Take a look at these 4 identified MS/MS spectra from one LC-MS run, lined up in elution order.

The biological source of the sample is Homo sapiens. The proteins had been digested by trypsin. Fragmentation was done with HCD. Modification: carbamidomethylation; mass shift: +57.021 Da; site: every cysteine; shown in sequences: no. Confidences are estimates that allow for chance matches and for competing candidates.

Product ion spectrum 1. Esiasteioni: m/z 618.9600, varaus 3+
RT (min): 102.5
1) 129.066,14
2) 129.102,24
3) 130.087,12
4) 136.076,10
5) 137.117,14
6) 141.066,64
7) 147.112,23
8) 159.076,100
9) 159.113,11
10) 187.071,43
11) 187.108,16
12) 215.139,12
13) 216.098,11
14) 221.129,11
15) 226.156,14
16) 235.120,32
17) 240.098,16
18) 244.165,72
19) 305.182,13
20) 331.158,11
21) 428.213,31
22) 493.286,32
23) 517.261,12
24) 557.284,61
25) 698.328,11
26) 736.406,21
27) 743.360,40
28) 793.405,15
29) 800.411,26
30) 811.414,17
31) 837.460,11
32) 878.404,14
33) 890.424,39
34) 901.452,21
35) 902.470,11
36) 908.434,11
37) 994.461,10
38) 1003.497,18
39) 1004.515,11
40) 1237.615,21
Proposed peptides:
- GEGGTTNPHIFPEGSEPK isolated at M+1 | probable
Monoisotopic mass: 1852.8592 Da
Cleavages seen: 9 of 17
Protein: Ubiquitin thioesterase OTUB1 (OTUB1, Q96FW1)
Assigned peaks: 129.102: y1-H2O; 130.087: y1-NH3; 147.112: y1; 159.076: a2; 187.071: b2; 187.108: y3^2; 216.098: a3; 226.156: y2-H2O; 235.120: int. PH; 244.165: y2; 517.261: y5; 743.360: y7; 890.424: y8; 1003.497: y9; 1237.615: y11

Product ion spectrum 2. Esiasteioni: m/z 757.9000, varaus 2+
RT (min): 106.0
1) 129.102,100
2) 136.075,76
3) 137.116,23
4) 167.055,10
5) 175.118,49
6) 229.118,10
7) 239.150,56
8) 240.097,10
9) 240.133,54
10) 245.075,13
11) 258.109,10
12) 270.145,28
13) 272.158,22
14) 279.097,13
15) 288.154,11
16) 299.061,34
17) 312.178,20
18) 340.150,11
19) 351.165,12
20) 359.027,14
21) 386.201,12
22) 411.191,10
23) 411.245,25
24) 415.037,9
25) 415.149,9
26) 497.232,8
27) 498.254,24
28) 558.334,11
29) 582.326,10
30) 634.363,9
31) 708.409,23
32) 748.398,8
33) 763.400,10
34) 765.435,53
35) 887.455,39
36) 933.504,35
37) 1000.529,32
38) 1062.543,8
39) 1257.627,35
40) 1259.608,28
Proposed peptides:
- QKEQLEAEAQALR isolated at M+1 | probable
Monoisotopic mass: 1512.7896 Da
Cleavages seen: 6 of 12
Protein: Pre-B-cell leukemia transcription factor-interacting protein 1 (PBXIP1, Q96AQ6)
Assigned peaks: 175.118: y1; 239.150: b2-H2O; 240.133: b2-NH3; 386.201: b3; 497.232: b4-NH3; 558.334: y5; 748.398: precursor-H2O^2; 887.455: y8; 1000.529: y9; 1257.627: y11

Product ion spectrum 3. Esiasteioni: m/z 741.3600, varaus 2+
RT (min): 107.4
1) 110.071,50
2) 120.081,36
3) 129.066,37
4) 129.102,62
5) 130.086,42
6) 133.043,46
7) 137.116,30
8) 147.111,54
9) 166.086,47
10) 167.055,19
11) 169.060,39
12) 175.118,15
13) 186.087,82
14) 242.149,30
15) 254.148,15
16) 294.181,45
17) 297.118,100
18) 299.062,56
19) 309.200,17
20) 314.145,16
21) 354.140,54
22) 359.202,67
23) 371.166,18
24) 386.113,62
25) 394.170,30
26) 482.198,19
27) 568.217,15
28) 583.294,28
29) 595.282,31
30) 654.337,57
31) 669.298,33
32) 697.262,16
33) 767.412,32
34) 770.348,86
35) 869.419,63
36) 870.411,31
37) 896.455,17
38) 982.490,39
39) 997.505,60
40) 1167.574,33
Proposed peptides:
- QGQGQLVTCSGAFK isolated at M+1 | probable
Monoisotopic mass: 1479.7140 Da
Cleavages seen: 9 of 13
Protein: DNA damage-binding protein 1 (DDB1, Q16531)
Assigned peaks: 120.081: imm(F); 129.066: int. GA; 129.102: y1-H2O; 130.086: y1-NH3; 133.043: imm(C(cam)); 147.111: y1; 169.060: b2-NH3; 186.087: b2; 242.149: int. QL; 294.181: y2; 297.118: b3-NH3; 314.145: b3; 354.140: b4-NH3; 371.166: b4; 482.198: b5-NH3; 595.282: b6-NH3; 669.298: y6; 770.348: y7; 869.419: y8; 982.490: y9; 1167.574: y11

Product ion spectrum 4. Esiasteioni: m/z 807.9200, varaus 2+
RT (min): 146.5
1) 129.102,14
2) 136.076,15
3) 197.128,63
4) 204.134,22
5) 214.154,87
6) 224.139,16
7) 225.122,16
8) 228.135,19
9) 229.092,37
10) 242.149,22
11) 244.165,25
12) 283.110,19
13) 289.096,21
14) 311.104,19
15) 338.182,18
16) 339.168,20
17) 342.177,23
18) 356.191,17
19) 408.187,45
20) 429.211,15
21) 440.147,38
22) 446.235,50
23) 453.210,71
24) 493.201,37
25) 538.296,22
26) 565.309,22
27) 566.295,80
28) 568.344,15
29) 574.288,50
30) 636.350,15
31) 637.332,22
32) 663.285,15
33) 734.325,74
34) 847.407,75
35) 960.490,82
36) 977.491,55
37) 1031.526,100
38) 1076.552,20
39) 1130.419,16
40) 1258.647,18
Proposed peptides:
- QLNNLALLCQNQGK isolated at M+1 | probable
Monoisotopic mass: 1612.8355 Da
Cleavages seen: 9 of 13
Assigned peaks: 129.102: y1-H2O; 204.134: y2; 214.154: a2; 224.139: b2-H2O; 225.122: b2-NH3; 228.135: int. LN; 229.092: int. NN; 242.149: b2; 289.096: int. CQ; 338.182: b3-H2O; 339.168: b3-NH3; 342.177: int. LNN; 356.191: b3; 429.211: y4-NH3; 446.235: y4; 453.210: b4-NH3; 565.309: b5-H2O; 566.295: b5-NH3; 574.288: y5; 636.350: b6-H2O; 637.332: b6-NH3; 734.325: y6; 847.407: y7; 960.490: y8; 1031.526: y9; 1258.647: y11